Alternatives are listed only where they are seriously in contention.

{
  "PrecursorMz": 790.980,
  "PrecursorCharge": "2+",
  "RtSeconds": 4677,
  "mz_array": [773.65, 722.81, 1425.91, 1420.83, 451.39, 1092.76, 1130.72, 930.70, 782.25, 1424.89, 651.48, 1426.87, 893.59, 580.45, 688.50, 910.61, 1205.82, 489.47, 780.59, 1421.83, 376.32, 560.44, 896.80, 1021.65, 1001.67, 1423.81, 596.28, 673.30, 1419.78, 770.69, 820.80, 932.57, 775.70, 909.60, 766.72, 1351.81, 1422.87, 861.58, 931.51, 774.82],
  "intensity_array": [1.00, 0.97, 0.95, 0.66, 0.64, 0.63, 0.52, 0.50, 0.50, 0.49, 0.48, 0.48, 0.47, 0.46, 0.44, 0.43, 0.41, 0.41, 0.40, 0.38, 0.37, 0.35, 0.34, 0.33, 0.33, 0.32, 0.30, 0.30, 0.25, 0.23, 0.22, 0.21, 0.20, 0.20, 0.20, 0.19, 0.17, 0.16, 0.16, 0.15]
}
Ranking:
1) [+304.2071]-ALAQLEAEK[+304.2071] (prob. 0.99)
Mods: a TMTpro tag on the N-terminus and a TMTpro tag on K9
Chemical formula: C58[13C]14H123N13[15N]4O21
Matched intensity: 46%
Protein match: Rootletin (Crocc, Q8CJ40)
Location: 1846-1854
Protein's organism: Mus musculus
Neutral mass: 1579.945 Da
Stretches of unproven order: none
Peak annotations: b_1 = 376.32, y_1 = 451.39, b_2 = 489.47, b_3 = 560.44, y_2 = 580.45, y_3 = 651.48, b_4 = 688.50, y_4 = 780.59, precursor-18^2+ = 782.25, y_5 = 893.59, b_6 = 930.70, b_6 iso1 = 931.51, b_7 = 1001.67, y_6 = 1021.65, y_7 = 1092.76, b_8 = 1130.72, y_8 = 1205.82

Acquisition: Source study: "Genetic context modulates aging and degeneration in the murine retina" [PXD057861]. The origin of the sample is Mus musculus. Recorded for this sample: material: retina; mixed conditions: nine mouse strains at 4, 12 and 18 months, both sexes, plus pooled carrier channel. The protease used was trypsin. Instrument used: Orbitrap Eclipse. Fragmentation used: CID. Fragment tolerance: 0.5 m/z.